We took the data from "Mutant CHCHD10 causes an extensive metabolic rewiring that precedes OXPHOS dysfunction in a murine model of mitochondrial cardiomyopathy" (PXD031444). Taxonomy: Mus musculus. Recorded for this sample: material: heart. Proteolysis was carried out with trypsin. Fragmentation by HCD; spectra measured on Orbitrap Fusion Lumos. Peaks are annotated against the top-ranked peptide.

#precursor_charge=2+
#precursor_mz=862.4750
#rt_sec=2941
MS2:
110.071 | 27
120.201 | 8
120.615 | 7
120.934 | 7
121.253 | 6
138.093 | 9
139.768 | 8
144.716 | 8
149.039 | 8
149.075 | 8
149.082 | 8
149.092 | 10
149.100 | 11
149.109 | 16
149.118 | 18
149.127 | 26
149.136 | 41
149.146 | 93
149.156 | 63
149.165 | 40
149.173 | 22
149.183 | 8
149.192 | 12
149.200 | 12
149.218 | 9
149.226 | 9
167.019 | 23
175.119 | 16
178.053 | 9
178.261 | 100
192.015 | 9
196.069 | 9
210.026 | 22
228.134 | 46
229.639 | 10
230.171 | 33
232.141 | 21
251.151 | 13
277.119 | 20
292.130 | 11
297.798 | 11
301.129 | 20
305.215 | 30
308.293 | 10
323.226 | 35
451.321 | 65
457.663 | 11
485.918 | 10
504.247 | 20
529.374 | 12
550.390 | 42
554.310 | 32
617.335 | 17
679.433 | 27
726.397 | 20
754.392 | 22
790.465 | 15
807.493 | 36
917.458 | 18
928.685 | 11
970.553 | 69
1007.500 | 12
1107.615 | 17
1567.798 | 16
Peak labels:
| m/z | ion |
|---|---|
| 451.321 | y1 +K[TMTpro] |
| 550.390 | y2 +V |
| 679.433 | y3 +E |
| 807.493 | y4 +Q |
| 970.553 | y5 +Y |
| 1107.615 | y6 +H |
| 554.310 | y6^2 |
| 228.134 | b2 +VQ |
| 504.247 | b4 +FE |
| 617.335 | b5 +L |
| 754.392 | b6 +H |
| 917.458 | b7 +Y |
| 790.465 | y4-17 |
| 726.397 | a6 |
| 110.071 | immonium H |
| 305.215 | tag ion |
Call: VQFELHYQEVK[TMTpro], near certain, 99%
Modifications: a TMTpro tag on K11 | Chemical formula: C74[13C]7H123N17[15N]2O22 | Monoisotopic mass: 1722.9266 Da | Precursor error: +5.2 ppm | Intensity explained: 36% | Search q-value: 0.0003 | Residues whose order the peaks leave open: V1-Q2, F3-E4